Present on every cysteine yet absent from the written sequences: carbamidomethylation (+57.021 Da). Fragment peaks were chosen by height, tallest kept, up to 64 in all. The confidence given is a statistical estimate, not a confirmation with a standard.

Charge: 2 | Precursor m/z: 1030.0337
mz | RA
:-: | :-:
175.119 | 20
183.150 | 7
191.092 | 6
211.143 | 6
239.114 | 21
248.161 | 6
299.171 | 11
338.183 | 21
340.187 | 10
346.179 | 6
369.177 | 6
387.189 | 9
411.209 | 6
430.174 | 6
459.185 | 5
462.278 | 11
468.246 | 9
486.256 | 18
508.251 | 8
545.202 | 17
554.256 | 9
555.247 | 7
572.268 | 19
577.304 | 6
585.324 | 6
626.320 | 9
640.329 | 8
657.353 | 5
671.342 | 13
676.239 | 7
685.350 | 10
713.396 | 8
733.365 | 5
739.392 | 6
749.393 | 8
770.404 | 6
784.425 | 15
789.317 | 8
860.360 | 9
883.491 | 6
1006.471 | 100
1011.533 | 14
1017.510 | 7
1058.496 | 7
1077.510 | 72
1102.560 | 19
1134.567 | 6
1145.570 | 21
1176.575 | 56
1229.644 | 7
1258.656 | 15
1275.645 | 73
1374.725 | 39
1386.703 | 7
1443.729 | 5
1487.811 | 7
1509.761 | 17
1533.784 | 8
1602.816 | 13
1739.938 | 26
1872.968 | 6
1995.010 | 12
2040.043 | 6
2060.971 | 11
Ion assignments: 299.171 is b(3), 369.177 is b(4)-NH3, 387.189 is internal SADL, 430.174 is internal APCT, 462.278 is y(4), 545.202 is internal PCTAD, 554.256 is b(6)-H2O, 555.247 is b(6)-NH3, 572.268 is b(6), 577.304 is y(5), 685.350 is b(7), 749.393 is y(7), 784.425 is b(8), 883.491 is b(9), 1006.471 is y(9), 1077.510 is y(10), 1176.575 is y(11), 1275.645 is y(12), 1374.725 is y(13), 1487.811 is y(14), 1602.816 is y(15)
Hits:
1. IGQSADLVVVAPCTADMLAK, 99%
Mass error: +1.9 ppm
Matched intensity: 54%
Bonds covered: 11 of 19
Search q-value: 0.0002
Protein: Coenzyme A biosynthesis bifunctional protein CoaBC (coaBC, A0ABY3ZCN5)
Protein positions: 110-129
Species: Streptomyces rimosus
Residues the ladder does not order: I1-Q3, S4-A5, P12-C13, T14-A15, M17-K20

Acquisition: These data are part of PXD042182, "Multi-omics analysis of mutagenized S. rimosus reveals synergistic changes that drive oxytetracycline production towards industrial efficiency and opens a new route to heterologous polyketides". The sample was taken from Streptomyces rimosus subsp. rimosus. Experimental condition: material: cells. Enzyme used for proteolysis: trypsin. Mass spectrometer: Q Exactive HF. Multiply charged fragments may be listed at their singly charged m/z, since the data were charge-deconvoluted.